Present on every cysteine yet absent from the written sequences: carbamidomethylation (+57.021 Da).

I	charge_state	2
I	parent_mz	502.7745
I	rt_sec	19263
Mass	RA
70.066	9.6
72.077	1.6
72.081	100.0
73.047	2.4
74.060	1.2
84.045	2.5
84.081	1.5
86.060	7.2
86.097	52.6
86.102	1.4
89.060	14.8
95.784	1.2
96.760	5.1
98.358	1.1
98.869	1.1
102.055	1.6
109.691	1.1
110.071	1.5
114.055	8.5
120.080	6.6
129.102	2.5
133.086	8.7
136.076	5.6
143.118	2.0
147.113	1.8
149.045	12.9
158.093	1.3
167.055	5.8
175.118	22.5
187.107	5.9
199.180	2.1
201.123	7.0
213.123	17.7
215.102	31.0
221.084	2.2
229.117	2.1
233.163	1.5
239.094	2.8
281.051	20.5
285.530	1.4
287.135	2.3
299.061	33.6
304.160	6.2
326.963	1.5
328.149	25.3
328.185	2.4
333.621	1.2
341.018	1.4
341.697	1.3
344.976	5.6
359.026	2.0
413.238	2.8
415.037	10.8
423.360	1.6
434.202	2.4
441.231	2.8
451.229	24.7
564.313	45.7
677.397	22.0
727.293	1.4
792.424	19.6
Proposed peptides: {"(+42.01)-AVDIIFER": 0.99}
Explained intensity: 71%
Cleavages seen: 7 of 7
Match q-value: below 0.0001
Neutral mass: 1003.534 Da
Residues whose order the peaks leave open: none
What each peak is: y1+ +R at 175.118; y2+ +E at 304.160; y3+ +F at 451.229; y4+ +I at 564.313; y5+ +I at 677.397; y6+ +D at 792.424; b1+ +(+42.01)-A at 114.055; b2+ +V at 213.123; b3+ +D at 328.149; b4+ +I at 441.231; y1-NH3+ at 158.093; y2-NH3+ at 287.135; y3-NH3+ at 434.202; a1+ at 86.060; a4+ at 413.238; internal VD-CO at 187.107; internal DI-CO at 201.123; internal VD at 215.102; internal DI at 229.117; internal VDI at 328.185; Imm-V at 72.081; Imm-E-H2O at 84.045; Imm-L/I at 86.097; Imm-E at 102.055; Imm-F at 120.080

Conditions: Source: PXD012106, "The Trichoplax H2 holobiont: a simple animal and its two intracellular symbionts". The sample is from Trichoplax sp. H2. Sample conditions: material: whole animals. Enzyme: trypsin. Recorded with HCD fragmentation (instrument: Q Exactive).